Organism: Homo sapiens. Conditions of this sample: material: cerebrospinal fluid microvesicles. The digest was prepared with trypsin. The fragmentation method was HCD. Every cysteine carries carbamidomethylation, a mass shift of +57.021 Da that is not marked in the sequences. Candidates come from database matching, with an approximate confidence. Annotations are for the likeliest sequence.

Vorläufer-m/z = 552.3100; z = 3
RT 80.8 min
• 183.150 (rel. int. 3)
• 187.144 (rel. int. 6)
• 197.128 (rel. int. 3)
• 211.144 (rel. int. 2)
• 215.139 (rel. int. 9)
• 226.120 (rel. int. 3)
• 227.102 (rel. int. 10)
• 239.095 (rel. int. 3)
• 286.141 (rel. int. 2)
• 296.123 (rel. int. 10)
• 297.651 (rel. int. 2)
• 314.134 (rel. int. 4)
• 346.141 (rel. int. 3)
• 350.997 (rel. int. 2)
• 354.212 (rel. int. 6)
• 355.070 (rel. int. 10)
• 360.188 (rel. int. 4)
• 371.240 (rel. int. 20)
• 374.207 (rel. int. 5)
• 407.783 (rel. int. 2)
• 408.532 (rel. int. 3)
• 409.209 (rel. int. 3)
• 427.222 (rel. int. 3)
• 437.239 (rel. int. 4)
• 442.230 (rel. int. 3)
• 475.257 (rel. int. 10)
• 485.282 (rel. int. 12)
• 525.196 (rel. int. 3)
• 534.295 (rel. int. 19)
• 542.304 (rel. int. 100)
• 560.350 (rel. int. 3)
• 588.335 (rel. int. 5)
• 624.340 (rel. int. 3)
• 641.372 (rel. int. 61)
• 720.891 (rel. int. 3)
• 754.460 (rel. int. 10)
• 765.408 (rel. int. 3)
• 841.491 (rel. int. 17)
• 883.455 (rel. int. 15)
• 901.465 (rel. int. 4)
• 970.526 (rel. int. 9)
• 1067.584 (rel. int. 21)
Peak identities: 183.15 (int PL-CO) | 187.14 (a2) | 197.13 (b2-H2O) | 211.14 (int PL) | 215.14 (b2) | 227.10 (int PE) | 296.12 (int PES-H2O) | 314.13 (int PES) | 354.21 (y3-NH3) | 360.19 (b3-H2O) | 371.24 (y3) | 374.21 (int YPL) | 437.24 (int PLPE) | 475.26 (b4) | 485.28 (y4) | 534.30 (y10++) | 542.30 (y5) | 588.34 (b5) | 624.34 (y6-NH3) | 641.37 (y6) | 720.89 (y13++) | 754.46 (y7) | 841.49 (y8) | 883.46 (b8-H2O) | 901.47 (b8) | 970.53 (y9) | 1067.58 (y10)
Best candidate: ITYPLPESLVGNPVR
Est. probability: 99%
Cleavages seen: 10 of 14; Source protein: Reelin (RELN, P78509); Residues: 2819-2833; Taxon: Homo sapiens; Observed mass: 1653.908 Da; Order not fixed by the main ion series: I1-T2, Y3-P4, P13-R15